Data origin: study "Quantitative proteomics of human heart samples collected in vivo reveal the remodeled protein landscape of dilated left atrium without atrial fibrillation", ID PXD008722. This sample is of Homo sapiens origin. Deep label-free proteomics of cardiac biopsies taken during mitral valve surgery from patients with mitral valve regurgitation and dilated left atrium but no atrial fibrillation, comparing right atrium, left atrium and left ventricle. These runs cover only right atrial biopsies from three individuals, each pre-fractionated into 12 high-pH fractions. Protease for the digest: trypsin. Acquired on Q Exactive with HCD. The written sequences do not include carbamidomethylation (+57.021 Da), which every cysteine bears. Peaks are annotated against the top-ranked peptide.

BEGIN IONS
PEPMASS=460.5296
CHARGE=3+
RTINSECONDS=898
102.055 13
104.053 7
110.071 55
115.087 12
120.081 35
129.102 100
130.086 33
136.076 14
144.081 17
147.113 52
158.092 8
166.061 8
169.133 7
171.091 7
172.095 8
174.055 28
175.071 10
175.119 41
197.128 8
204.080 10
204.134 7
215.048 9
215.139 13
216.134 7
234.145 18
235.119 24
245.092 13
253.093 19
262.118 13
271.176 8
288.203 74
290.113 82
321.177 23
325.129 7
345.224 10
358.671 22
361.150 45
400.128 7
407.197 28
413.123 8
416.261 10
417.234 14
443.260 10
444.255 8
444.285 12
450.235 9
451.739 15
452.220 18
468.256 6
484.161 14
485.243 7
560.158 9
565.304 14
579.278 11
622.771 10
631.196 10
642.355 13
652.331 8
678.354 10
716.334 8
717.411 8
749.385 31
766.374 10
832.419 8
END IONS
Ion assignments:
104.053 → M immonium
110.071 → H immonium
129.102 → y1-H2O
130.086 → y1-NH3
147.113 → y1
204.080 → a2
216.134 → y2-H2O
234.145 → y2
321.177 → y3
400.128 → int DHM(ox)
413.123 → int CDH
452.220 → y4
484.161 → b4
560.158 → int CDHM(ox)
565.304 → y5
631.196 → b5
652.331 → y6
749.385 → y7
832.419 → y8-CH4SO
Proposed sequence: ACDHM(ox)PSLMSSK
Confidence in the match: very high
Other contenders: n/a
Mods: oxidation on M5; Molecular formula: C54H90N16O20S3; Theoretical neutral mass: 1378.5679 Da; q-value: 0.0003; Protein match: Plasmalemma vesicle-associated protein (PLVAP, Q9BX97); Protein positions: 271-282; Protein's organism: Homo sapiens; Measured neutral mass: 1378.567 Da; Stretches of unproven order: A1-H4